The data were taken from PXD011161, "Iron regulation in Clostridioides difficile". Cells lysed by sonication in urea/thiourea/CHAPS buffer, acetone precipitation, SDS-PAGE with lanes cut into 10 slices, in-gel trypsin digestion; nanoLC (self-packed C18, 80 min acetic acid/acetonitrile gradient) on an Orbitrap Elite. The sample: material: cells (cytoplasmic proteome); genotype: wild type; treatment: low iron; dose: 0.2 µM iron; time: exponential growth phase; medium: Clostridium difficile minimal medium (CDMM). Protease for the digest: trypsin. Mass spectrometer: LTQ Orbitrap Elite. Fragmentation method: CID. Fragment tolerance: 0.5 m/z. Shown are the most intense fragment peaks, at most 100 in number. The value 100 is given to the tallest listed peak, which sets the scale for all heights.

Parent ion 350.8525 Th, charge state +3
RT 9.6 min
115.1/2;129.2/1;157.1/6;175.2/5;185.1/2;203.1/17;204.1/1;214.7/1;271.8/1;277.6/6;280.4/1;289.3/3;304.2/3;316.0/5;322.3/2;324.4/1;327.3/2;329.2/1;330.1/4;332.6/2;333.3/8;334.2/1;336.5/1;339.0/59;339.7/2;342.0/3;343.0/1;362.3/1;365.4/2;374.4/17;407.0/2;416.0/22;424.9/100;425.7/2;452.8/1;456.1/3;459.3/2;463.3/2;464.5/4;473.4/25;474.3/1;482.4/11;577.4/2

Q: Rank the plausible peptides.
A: SDTGINTSKK
Chance of being right: 0.99

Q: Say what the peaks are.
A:
a2	175.2
b2	203.1
y5 2+	289.3
b3	304.2
y7 2+	374.4
y8-H2O 2+	416.0
y8 2+	424.9
y4	463.3
y9-H2O 2+	473.4
y9 2+	482.4

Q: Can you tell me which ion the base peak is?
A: m/z 424.9 is identified as y8 2+, representing the last 8 residues (TGINTSKK), charge 2+.

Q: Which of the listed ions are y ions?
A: y4, y5, y7, y8 and y9.

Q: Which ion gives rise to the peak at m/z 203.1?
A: What appears at m/z 203.1 is b2, namely the first 2 residues (SD), charge 1+.

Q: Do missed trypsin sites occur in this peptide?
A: missed=1; after K9.